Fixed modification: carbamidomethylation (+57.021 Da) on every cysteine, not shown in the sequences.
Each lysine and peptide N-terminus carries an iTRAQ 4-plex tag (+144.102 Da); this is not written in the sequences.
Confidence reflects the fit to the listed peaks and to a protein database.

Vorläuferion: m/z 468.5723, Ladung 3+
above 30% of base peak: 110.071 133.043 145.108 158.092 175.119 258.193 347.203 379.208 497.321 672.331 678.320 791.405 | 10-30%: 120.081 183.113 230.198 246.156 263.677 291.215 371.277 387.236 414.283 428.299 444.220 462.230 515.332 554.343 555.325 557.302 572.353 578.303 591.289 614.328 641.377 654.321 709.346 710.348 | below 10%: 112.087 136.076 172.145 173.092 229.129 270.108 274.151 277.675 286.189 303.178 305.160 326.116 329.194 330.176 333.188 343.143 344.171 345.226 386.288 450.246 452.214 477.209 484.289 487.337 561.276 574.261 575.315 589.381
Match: IIGSGCN[Ammonia-loss]LDTAR
Match confidence: 75%
Also possible: n/a
Labelled peaks: 112.087 = imm R-NH3; 133.043 = imm C(cam); 145.108 = tag ion; 158.092 = y1-NH3+; 173.092 = internal-TA; 175.119 = y1+; 229.129 = y2-NH3+; 230.198 = a1+; 246.156 = y2+; 258.193 = b1+; 329.194 = y3-H2O+; 330.176 = y3-NH3+; 347.203 = y3+; 371.277 = b2+; 428.299 = b3+; 444.220 = y4-H2O+; 462.230 = y4+; 487.337 = a4+; 497.321 = b4-H2O+; 515.332 = b4+; 554.343 = b5-H2O+; 557.302 = y5-H2O+; 572.353 = b5+; 575.315 = y5+; 654.321 = y6-H2O+; 672.331 = y6+

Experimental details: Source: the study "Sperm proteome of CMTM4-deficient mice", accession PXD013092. Sample origin: Mus musculus. Sample conditions: material: sperm; itraq mix: Cmtm4 knockout and wild type. enzyme=trypsin. The instrument used was Q Exactive.